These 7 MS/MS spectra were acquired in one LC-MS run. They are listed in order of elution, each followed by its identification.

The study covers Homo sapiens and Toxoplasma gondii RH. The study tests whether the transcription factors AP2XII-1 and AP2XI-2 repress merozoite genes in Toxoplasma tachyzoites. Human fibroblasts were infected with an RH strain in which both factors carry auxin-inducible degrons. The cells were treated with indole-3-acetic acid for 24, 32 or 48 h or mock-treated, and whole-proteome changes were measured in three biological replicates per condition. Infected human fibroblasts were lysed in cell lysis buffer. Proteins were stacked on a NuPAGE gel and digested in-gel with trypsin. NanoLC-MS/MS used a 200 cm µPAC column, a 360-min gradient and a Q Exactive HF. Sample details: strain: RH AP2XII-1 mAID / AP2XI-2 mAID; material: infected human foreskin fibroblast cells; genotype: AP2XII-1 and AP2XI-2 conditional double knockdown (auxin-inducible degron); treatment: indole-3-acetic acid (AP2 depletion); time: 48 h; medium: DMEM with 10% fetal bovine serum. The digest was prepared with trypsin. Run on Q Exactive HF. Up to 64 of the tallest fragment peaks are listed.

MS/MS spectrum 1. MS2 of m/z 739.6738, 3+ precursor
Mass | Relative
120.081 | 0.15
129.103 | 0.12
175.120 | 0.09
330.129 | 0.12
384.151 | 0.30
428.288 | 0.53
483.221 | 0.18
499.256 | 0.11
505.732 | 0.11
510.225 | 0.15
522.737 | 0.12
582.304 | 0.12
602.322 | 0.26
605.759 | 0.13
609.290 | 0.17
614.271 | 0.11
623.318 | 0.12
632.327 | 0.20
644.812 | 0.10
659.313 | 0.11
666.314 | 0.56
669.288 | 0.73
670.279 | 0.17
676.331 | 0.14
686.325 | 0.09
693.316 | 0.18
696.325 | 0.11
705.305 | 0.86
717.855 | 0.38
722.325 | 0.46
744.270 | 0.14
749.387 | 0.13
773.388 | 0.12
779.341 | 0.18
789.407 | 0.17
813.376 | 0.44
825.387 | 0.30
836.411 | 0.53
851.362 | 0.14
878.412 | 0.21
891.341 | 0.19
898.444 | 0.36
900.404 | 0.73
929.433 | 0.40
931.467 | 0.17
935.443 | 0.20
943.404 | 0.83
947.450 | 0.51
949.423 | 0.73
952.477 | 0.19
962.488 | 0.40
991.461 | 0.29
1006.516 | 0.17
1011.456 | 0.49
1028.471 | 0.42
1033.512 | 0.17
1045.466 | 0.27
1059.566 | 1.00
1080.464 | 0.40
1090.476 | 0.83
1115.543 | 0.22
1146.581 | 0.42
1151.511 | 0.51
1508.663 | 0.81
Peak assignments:
| m/z | ion |
|---|---|
| 510.225 | y4 |
| 609.290 | y5 +V |
| 666.314 | y6 +G |
| 813.376 | y7 +F |
| 900.404 | y8 +S |
| 1028.471 | y9 +Q |
| 943.404 | b9 |
| 1090.476 | b10 +F |
| 659.313 | b12^2 +VQ |
| 129.103 | y1-H2O |
| 749.387 | y7-CH4SO |
| 1011.456 | y9-NH3 |
| 505.732 | y9-H2O^2 |
| 693.316 | y12-H2O^2 |
| 120.081 | Imm-F |
Leading candidate: AKPDASDEEFVQSFGVDM[Oxidation]TK (fairly high)
PTMs: oxidation on M18 | Calculated mass: 2215.9943 Da | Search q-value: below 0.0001

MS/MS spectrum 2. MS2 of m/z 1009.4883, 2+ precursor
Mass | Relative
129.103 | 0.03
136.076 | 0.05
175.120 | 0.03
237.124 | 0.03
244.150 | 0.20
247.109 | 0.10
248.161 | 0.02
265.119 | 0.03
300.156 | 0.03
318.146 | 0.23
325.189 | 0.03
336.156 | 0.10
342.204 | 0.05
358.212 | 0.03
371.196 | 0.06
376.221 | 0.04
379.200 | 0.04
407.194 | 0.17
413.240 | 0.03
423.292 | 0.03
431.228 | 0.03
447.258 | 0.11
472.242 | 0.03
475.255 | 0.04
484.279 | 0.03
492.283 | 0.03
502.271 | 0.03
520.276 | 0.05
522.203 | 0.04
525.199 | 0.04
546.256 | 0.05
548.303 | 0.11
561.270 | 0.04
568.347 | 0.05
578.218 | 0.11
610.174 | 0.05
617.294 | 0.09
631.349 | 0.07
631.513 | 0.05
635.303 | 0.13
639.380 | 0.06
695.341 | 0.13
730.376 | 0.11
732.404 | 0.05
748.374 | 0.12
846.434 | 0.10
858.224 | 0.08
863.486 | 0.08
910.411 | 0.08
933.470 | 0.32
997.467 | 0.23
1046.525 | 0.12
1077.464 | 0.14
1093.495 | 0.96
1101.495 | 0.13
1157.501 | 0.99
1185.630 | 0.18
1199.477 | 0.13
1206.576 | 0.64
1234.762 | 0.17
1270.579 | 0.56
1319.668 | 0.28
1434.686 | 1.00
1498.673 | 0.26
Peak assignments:
| m/z | ion |
|---|---|
| 248.161 | y2 +TK |
| 376.221 | y3 +Q |
| 447.258 | y4 +A |
| 548.303 | y5 +T |
| 695.341 | y6 +M[Oxidation] |
| 997.467 | y9 +SNT |
| 1157.501 | y10 +C[Carbamidomethyl] |
| 1270.579 | y11 +I |
| 1498.673 | y13 +DL |
| 265.119 | b2 +YT |
| 336.156 | b3 +A |
| 407.194 | b4 +A |
| 520.276 | b5 +I |
| 635.303 | b6 +D |
| 748.374 | b7 +L |
| 129.103 | y1-H2O |
| 358.212 | y3-H2O |
| 846.434 | y8-CH4SO |
| 933.470 | y9-CH4SO |
| 1093.495 | y10-CH4SO |
| 1206.576 | y11-CH4SO |
| 1319.668 | y12-CH4SO |
| 1434.686 | y13-CH4SO |
| 247.109 | b2-H2O |
| 318.146 | b3-H2O |
| 502.271 | b5-H2O |
| 617.294 | b6-H2O |
| 730.376 | b7-H2O |
| 237.124 | a2 |
| 379.200 | a4 |
| 492.283 | a5 |
| 300.156 | AID internal |
| 342.204 | IDL internal |
| 371.196 | AAID internal |
| 413.240 | AIDL internal |
| 136.076 | Imm-Y |
Leading candidate: YTAAIDLIC[Carbamidomethyl]SNTM[Oxidation]TAQTK (high)
PTMs: carbamidomethylation on C9 and oxidation on M13 | Calculated mass: 2016.9496 Da | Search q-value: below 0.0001 | From protein: Serine/threonine-protein phosphatase T (BN1205_096300, B6K8R8) | Location: 84-101

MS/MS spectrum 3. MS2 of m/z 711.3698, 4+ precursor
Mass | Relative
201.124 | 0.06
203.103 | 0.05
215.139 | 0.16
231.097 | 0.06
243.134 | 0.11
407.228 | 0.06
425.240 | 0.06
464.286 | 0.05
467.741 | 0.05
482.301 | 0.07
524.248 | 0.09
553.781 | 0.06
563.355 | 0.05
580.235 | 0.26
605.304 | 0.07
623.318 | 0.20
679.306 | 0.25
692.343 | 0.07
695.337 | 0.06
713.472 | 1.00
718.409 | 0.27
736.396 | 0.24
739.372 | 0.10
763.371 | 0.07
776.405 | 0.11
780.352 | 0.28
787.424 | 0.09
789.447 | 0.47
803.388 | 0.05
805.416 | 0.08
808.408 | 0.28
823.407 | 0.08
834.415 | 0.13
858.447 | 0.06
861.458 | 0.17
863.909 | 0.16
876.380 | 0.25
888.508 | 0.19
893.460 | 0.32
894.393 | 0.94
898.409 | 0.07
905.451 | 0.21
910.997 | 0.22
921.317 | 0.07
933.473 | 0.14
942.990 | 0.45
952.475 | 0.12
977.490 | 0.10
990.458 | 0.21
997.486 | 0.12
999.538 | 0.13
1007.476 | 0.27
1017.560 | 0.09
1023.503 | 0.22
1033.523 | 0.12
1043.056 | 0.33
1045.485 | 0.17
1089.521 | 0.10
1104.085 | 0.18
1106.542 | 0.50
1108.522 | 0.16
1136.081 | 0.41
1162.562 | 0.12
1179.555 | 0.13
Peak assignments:
| m/z | ion |
|---|---|
| 718.409 | y7 |
| 789.447 | y8 +A |
| 888.508 | y9 +V |
| 1017.560 | y10 +E |
| 808.408 | y15^2 |
| 893.460 | y17^2 +AV |
| 942.990 | y18^2 +V |
| 999.538 | y19^2 +I |
| 1043.056 | y20^2 +S |
| 1136.081 | y22^2 +GE |
| 834.415 | y24^3 +TE |
| 243.134 | b2 +EL |
| 776.405 | y15-CH4SO^2 |
| 861.458 | y17-CH4SO^2 |
| 910.997 | y18-CH4SO^2 |
| 1104.085 | y22-CH4SO^2 |
| 425.240 | b4-H2O |
| 215.139 | a2 |
Leading candidate: ELVTEGESIVAVHGM[Oxidation]KEEVAGSSNLLK (fairly high)
PTMs: oxidation on M15 | Calculated mass: 2841.4430 Da | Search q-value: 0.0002 | From protein: Pyruvate kinase (BN1205_077720, A0A0F7UWM4) | Location: 500-526
Probably co-isolated: EHGTVVISEATLNTVC[Carbamidomethyl]GGMR [z=3] - b5 524.248, y5 580.235, b6 623.318, y6 679.306, b7 736.396, y7 780.352, y8 894.393, b9 952.475, y9 1007.476, b10 1023.503, y10 1108.522, y11 1179.555

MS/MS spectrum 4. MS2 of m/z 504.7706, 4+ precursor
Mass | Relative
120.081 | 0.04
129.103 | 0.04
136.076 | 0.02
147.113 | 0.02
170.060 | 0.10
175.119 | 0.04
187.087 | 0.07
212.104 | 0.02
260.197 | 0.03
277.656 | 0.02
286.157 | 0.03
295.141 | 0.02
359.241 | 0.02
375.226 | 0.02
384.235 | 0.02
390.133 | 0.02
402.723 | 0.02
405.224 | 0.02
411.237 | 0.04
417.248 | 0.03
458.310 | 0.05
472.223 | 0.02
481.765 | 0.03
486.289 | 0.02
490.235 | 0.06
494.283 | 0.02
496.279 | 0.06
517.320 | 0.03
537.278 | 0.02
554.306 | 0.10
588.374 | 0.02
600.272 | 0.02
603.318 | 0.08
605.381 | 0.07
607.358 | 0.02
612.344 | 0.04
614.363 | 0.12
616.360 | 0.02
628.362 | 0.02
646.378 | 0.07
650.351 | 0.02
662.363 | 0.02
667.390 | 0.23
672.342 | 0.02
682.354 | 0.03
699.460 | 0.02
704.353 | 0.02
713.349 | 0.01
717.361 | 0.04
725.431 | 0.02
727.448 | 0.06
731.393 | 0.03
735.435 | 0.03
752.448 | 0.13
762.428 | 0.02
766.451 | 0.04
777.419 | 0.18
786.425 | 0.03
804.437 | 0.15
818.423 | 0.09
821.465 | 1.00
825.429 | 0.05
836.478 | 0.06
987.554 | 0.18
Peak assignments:
| m/z | ion |
|---|---|
| 147.113 | y1 +K |
| 646.378 | y5 |
| 777.419 | y6 +M |
| 987.554 | y8 +PI |
| 494.283 | y8^2 |
| 650.351 | y11^2 +PTN |
| 490.235 | b4 |
| 603.318 | b5 +I |
| 717.361 | b6 +N |
| 129.103 | y1-H2O |
| 628.362 | y5-H2O |
| 472.223 | b4-H2O |
Leading candidate: KTMEINPTNPIMEELKK (fairly high)
PTMs: none | Calculated mass: 2015.0431 Da | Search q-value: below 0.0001 | From protein: Heat shock protein 90 (BN1205_082150, A0A0F7V6Y1) | Location: 609-625

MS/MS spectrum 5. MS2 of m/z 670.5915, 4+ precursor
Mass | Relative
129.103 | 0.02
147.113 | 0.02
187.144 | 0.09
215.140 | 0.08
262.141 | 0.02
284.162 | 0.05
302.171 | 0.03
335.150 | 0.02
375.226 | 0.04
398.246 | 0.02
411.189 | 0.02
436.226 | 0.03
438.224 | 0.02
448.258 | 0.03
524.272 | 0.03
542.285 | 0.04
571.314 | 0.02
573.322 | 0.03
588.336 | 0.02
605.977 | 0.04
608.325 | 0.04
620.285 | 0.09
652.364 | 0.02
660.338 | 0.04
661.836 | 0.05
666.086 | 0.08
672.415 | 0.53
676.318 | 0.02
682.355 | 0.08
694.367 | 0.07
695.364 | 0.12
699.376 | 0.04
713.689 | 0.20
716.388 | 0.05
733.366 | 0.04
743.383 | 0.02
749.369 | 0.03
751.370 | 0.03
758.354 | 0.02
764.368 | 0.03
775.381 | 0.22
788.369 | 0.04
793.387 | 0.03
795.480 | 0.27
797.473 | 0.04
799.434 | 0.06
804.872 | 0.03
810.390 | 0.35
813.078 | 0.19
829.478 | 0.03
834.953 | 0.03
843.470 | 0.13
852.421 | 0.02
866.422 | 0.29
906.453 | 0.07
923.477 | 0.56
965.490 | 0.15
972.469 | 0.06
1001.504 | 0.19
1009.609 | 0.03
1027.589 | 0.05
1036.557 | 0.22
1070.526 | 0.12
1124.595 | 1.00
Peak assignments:
| m/z | ion |
|---|---|
| 147.113 | y1 +K |
| 588.336 | y5 |
| 716.388 | y6 +Q |
| 829.478 | y7 +L |
| 608.325 | y10^2 +EKE |
| 605.977 | y14^3 |
| 1001.504 | y16^2 +GE |
| 713.689 | y17^3 +H |
| 775.381 | y19^3 +GQ |
| 813.078 | y20^3 +L |
| 129.103 | y1-H2O |
| 571.314 | y5-NH3 |
| 699.376 | y6-NH3 |
| 524.272 | b5-NH3 |
| 660.338 | b6-H2O |
| 788.369 | b13-H2O^2 |
| 852.421 | b14-H2O^2 |
| 215.140 | a2 |
| 666.086 | precursor-H2O^4 |
Leading candidate: ELLGQHGEWREEEKELQQEALK (fairly high)
PTMs: none | Calculated mass: 2678.3300 Da | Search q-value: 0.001 | From protein: WD domain, G-beta repeat-containing protein (BN1205_095510, A0A125YVF2) | Location: 512-533

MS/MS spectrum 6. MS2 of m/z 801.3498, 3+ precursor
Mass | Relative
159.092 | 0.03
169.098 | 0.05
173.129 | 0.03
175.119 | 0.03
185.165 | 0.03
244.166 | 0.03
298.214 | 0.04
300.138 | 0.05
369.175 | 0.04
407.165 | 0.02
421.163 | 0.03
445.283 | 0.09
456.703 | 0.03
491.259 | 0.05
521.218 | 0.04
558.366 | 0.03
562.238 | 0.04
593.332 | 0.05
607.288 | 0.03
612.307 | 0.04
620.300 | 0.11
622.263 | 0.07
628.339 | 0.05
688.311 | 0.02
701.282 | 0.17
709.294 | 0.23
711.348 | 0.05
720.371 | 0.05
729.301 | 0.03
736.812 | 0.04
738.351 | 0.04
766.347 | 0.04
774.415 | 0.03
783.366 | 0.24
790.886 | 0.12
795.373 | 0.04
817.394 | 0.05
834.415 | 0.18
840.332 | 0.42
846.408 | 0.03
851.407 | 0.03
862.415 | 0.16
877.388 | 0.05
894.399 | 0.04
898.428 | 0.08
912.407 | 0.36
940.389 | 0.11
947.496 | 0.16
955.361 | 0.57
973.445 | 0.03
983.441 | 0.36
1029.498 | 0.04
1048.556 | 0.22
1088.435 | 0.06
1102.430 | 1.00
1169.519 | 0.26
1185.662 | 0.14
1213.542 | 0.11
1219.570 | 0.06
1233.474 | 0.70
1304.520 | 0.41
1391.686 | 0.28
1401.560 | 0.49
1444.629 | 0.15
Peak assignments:
| m/z | ion |
|---|---|
| 175.119 | y1 +R |
| 491.259 | y4 +TSQ |
| 620.300 | y5 +E |
| 783.366 | y6 +Y |
| 912.407 | y7 +E |
| 456.703 | y7^2 |
| 983.441 | y8 +A |
| 1169.519 | y9 +W |
| 1444.629 | y11 +FQ |
| 766.347 | y6-NH3 |
| 894.399 | y7-H2O |
| 421.163 | b7-H2O^2 |
| 940.389 | b8-H2O |
| 1088.435 | b9-NH3 |
| 736.812 | b12-H2O^2 |
| 159.092 | Imm-W |
Leading candidate: QTDTM[Oxidation]EHVFQWAEYETSQR (fairly high)
PTMs: oxidation on M5 | Calculated mass: 2401.0281 Da | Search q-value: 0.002 | From protein: ubiquitinyl hydrolase 1 (BN1205_025850, B9PHR9) | Location: 334-352
Probably co-isolated: SLPAMFDMSTGEC[Carbamidomethyl]R [z=2] - y4 521.218, y5 622.263, y6 709.294, y7 840.332, y8 955.361, y9 1102.430, y10 1233.474, y12 1401.560

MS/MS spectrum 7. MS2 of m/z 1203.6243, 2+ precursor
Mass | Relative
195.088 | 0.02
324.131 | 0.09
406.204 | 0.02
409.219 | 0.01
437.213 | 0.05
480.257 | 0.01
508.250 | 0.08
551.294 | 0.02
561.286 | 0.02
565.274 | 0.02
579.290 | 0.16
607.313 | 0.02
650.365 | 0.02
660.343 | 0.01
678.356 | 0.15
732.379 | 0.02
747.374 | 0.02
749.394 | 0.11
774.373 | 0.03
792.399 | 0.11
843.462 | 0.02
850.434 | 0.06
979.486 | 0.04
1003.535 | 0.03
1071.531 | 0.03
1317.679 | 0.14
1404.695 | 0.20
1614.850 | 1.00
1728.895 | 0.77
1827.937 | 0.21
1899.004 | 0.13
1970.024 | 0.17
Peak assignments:
| m/z | ion |
|---|---|
| 406.204 | y4 |
| 749.394 | y7 +PFV |
| 850.434 | y8 +T |
| 979.486 | y9 +E |
| 1317.679 | y12 +LPQ |
| 1404.695 | y13 +S |
| 1614.850 | y15 +PL |
| 1728.895 | y16 +N |
| 1827.937 | y17 +V |
| 1899.004 | y18 +A |
| 1970.024 | y19 +A |
| 195.088 | b2 +GH |
| 324.131 | b3 +E |
| 437.213 | b4 +I |
| 508.250 | b5 +A |
| 579.290 | b6 +A |
| 678.356 | b7 +V |
| 792.399 | b8 +N |
| 650.365 | b13^2 |
| 561.286 | b6-H2O |
| 660.343 | b7-H2O |
| 409.219 | a4 |
| 480.257 | a5 |
| 551.294 | a6 |
Leading candidate: GHEIAAVNPLSLPQETPFVSGSR (high)
PTMs: none | Calculated mass: 2405.2339 Da | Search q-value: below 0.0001 | From protein: 2-oxoglutarate dehydrogenase, mitochondrial (BN1205_103920, A0A125YTY5) | Location: 206-228